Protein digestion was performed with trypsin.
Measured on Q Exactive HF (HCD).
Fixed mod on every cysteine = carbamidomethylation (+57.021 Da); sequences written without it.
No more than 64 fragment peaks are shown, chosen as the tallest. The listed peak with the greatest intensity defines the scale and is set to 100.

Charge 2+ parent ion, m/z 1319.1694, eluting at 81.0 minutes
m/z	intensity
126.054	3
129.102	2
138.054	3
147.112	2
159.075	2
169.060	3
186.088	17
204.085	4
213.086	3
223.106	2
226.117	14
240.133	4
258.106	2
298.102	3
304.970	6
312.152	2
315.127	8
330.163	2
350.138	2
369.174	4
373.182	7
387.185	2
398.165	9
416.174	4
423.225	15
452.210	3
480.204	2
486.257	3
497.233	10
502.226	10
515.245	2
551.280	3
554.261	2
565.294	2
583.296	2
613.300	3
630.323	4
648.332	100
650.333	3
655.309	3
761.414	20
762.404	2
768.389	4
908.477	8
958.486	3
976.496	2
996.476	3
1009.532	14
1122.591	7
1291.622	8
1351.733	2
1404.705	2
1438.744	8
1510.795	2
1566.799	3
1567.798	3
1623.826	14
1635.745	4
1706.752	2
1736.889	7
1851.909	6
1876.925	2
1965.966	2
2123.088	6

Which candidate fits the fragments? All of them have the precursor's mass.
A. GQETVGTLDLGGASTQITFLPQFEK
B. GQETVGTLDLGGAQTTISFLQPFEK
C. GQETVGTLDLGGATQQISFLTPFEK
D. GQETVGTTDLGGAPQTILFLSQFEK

Answer: A

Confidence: almost certain, 99%
Fragment assignments:
mz,ion
648.33,y5
761.41,y6
186.09,b2
423.23,y3
1623.83,y15
1009.53,y8
226.12,internal-PQ
502.23,internal-PQFE
497.23,b5-H2O
398.17,b4-H2O
908.48,y7
1438.74,y12
315.13,b3
1736.89,y16
1122.59,y9
373.18,internal-PQF
1851.91,y17
2123.09,y20
768.39,b8-H2O
416.17,b4
630.32,y5-H2O
551.28,y4
996.48,b10-H2O
169.06,b2-NH3
298.10,b3-NH3
655.31,b7-H2O
1567.80,y14 iso1
1566.80,y14
312.15,internal-ETV-H2O
258.11,internal-QE
147.11,y1
129.10,y1-H2O
515.25,b5
330.16,internal-ETV
387.19,internal-ETVG
1351.73,y11
554.26,b6-H2O
1876.93,b19
159.08,internal-GT